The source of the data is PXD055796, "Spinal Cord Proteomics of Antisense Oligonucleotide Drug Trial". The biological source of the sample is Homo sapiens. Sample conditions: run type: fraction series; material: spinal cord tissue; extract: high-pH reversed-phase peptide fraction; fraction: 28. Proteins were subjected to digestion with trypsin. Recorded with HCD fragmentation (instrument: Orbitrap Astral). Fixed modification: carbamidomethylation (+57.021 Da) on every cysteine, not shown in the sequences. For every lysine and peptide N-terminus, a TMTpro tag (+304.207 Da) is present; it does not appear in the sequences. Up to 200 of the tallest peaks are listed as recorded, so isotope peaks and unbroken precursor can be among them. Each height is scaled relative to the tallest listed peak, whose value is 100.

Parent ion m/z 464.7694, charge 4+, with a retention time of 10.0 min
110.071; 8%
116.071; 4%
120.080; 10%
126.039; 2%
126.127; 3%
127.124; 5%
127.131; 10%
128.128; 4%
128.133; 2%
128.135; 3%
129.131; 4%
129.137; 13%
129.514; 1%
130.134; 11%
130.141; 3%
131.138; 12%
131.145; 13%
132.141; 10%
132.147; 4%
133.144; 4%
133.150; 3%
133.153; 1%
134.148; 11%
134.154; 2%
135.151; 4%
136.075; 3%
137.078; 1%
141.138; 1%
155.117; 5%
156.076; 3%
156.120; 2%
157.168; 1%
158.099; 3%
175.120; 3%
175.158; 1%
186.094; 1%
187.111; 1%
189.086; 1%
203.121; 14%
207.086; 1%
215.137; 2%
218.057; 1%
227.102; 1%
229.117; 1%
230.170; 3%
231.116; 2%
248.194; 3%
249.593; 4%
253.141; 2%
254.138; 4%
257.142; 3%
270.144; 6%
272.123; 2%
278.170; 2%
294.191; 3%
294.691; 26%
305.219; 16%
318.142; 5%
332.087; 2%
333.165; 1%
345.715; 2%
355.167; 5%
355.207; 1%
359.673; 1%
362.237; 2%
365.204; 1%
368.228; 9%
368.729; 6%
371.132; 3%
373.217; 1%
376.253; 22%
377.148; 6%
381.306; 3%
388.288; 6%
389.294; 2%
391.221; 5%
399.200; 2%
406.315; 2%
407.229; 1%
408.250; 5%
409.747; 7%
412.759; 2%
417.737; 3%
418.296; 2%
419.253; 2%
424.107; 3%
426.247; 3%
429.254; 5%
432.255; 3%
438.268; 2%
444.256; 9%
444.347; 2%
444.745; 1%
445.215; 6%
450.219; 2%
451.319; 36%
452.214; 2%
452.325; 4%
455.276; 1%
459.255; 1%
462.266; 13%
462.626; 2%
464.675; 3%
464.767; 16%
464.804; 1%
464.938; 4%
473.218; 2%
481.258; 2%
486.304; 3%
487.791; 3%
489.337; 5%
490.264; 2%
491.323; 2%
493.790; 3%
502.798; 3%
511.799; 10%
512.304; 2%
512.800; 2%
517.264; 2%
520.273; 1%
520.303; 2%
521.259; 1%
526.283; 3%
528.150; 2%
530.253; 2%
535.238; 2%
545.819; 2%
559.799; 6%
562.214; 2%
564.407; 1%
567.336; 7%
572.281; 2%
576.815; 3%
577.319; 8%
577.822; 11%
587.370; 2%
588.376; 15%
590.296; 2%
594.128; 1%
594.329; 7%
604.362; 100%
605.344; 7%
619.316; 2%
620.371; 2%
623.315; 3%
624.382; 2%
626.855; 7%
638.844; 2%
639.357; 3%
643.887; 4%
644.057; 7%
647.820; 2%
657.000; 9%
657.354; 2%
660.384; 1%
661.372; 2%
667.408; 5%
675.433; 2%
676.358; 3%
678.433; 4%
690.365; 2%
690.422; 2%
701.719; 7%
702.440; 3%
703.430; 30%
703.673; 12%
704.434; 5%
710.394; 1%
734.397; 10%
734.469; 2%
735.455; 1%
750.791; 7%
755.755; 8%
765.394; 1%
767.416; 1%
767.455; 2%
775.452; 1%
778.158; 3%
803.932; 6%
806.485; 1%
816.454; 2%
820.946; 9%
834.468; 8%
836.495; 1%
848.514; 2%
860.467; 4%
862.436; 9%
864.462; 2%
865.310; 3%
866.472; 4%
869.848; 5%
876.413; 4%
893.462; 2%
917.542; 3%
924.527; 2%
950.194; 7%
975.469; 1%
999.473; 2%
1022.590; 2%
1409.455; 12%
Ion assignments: immonium H (110.071), immonium F (120.080), reporter ion (126.127), reporter ion (127.124), reporter ion (127.131), reporter ion (128.128), reporter ion (128.133), reporter ion (128.135), reporter ion (129.131), reporter ion (129.137), reporter ion (130.134), reporter ion (130.141), reporter ion (131.138), reporter ion (131.145), reporter ion (132.141), reporter ion (132.147), reporter ion (133.144), reporter ion (133.150), reporter ion (133.153), reporter ion (134.148), reporter ion (134.154), reporter ion (135.151), internal ST (189.086), internal VM-28 (203.121), internal LD (229.117), internal VM (231.116), y2(2+) (294.691), y3(2+) (368.228), y3(2+) isotope (368.729), b1 (376.253), y4-18(2+) (409.747), y1 (451.319), y1 isotope (452.325), y5(2+) (462.266), p(4+) (464.767), b2 (489.337), y6-18(2+) (502.798), y6(2+) (511.799), y6(2+) isotope (512.304), y7(2+) (577.319), y7(2+) isotope (577.822), y2 (588.376), b3 (604.362), y8(2+) (626.855), a4 (675.433), b4 (703.430), b4 isotope (704.434), b5-18 (816.454), b5 (834.468), y4 (836.495), y6 (1022.590)
Call: ALDVMVSTFHK
How sure: confident
Formula: C72[13C]14H140N16[15N]4O22S
Calculated monoisotopic mass: 1855.0523 Da
Error: -2.0 ppm
Source protein: Protein S100-A4 (S100A4, P26447)
Location: 8-18
Protein's organism: Homo sapiens
Measured neutral mass: 1855.048 Da
Stretches of unproven order: none